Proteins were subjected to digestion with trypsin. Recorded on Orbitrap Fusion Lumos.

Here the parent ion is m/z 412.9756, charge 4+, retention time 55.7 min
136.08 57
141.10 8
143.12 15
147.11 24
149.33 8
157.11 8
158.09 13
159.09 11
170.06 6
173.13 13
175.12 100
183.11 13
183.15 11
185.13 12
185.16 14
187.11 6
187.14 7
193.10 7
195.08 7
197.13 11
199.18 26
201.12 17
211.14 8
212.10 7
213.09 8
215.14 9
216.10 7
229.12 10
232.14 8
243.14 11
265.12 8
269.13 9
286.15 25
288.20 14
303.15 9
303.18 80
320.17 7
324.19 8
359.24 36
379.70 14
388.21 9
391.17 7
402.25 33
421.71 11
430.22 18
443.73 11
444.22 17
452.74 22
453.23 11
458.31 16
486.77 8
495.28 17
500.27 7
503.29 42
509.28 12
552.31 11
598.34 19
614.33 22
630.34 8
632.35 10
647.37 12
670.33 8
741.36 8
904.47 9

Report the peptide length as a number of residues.
The peptide is 13 residues long.

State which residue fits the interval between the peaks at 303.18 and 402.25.
Between the peaks lies a gap of 99.07, matching valine (V), for which the residue mass is 99.07.

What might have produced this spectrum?
YRKAQQELETVQR (prob. 99%)

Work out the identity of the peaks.
y1 175.12
y2 303.18
y3 402.25
y4 503.29
y5 632.35
b2 320.17
b5 647.37
b5++ 324.19
b6++ 388.21
b7 904.47
b7++ 452.74
b8++ 509.28
y1-H2O 157.11
y1-NH3 158.09
y2-NH3 286.15
y5-H2O 614.33
b2-NH3 303.15
b5-NH3 630.34
b6-NH3++ 379.70
b7-H2O++ 443.73
b7-NH3++ 444.22
b8-H2O++ 500.27
int TV-CO 173.13
int TV-H2O 183.11
int TV 201.12
int EL-CO 215.14
int EL 243.14
imm. Y 136.08

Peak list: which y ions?
y1, y2, y3, y4 and y5.

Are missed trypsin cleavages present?
The enzyme failed to cut after R2 and K3, giving a count of 2.